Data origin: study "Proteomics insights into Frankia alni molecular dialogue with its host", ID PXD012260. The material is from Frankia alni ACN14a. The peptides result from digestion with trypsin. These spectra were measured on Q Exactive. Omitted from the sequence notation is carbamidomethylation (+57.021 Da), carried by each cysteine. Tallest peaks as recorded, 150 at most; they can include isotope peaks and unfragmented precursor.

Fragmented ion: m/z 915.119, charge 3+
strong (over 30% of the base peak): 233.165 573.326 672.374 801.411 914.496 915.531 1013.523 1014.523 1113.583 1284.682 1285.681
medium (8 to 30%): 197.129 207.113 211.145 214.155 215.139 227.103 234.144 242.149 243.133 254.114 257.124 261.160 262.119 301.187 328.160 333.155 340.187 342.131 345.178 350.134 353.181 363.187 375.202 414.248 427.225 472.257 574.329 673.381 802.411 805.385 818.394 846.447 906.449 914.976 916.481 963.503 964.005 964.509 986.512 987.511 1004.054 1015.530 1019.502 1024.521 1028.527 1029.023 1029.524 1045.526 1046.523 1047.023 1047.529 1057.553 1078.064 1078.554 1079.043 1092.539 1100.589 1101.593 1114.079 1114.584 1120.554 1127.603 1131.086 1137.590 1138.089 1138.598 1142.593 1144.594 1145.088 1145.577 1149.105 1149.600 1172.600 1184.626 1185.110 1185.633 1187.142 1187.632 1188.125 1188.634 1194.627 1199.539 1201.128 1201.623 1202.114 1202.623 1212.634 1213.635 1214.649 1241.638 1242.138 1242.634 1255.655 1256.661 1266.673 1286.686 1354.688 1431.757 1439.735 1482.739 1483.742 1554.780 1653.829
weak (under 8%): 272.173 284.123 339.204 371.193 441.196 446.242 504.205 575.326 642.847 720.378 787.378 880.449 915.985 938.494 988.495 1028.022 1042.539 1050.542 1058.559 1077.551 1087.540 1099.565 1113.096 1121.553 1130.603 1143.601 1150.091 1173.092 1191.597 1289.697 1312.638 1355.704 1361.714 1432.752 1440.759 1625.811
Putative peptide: SFDTASTITQM[Oxidation]LFPSSVIEPETVAR (confidence 90%)
Mods: oxidation on M11 | Elemental formula: C120H191N29O42S | Monoisotopic mass: 2742.3422 Da | Explained intensity: 24% | Source protein: Aminopeptidase N (FRAAL1858, Q0RPM3)
Peak annotations: 207.113 [a2]; 340.187 [int(IEP)]; 350.134 [b3]; 371.193 [int(PSSV)]; 504.205 [b5-H2O]; 642.847 [y12²⁺]; 672.374 [y6]; 673.381 [y6 M+1]; 801.411 [y7]; 802.411 [y7 M+1]; 805.385 [b8-H2O]; 846.447 [y15²⁺]; 1100.589 [y10]; 1101.593 [y10 M+1]; 1138.089 [y21-H2O²⁺]; 1138.598 [y21-H2O²⁺ M+1]; 1187.632 [y11]; 1188.634 [y11 M+1]; 1199.539 [b11]; 1266.673 [y12-H2O]; 1284.682 [y12]; 1285.681 [y12 M+1]; 1286.686 [y12 M+2]; 1312.638 [b12]; 1431.757 [y13]; 1432.752 [y13 M+1]